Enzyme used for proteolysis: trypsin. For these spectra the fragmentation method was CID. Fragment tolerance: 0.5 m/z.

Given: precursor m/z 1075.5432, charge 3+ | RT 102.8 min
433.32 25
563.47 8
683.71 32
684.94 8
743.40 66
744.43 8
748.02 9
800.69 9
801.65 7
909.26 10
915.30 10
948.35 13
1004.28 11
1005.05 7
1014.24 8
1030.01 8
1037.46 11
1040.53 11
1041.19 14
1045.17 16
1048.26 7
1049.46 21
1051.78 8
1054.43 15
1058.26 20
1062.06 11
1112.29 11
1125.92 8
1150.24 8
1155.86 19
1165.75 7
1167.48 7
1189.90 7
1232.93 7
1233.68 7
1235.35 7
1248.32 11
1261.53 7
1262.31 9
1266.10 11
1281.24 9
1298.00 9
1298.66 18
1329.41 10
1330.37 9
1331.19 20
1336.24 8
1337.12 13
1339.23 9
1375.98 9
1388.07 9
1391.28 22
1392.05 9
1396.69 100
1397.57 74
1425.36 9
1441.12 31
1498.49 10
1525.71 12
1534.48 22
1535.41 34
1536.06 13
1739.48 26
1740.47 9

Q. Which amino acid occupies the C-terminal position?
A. The residue is lysine (K).

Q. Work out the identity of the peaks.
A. 433.32 is y2 +GK(+229.16); 915.30 is y6; 743.40 is y11++; 909.26 is y14++ +SED; 1167.48 is y18++; 1298.00 is y20++ +TC(+57.02); 1391.28 is y22++ +SV; 1441.12 is y23++ +V; 1261.53 is b9; 948.35 is b14++; 1155.86 is b18++; 1266.10 is b20++ +GY; 1396.69 is b22++ +FD; 1425.36 is b23++ +G; 1233.68 is a9

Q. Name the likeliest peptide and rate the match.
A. (+229.16)-DVSVTC(+57.02)IAWFSEDRPFAVGYFDGK(+229.16), confident, 99%

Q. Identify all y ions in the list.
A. y2, y6, y11, y14, y18, y20, y22 and y23.

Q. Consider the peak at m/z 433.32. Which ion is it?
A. m/z 433.32 is identified as y2, representing the last 2 residues (GK), charge 1+.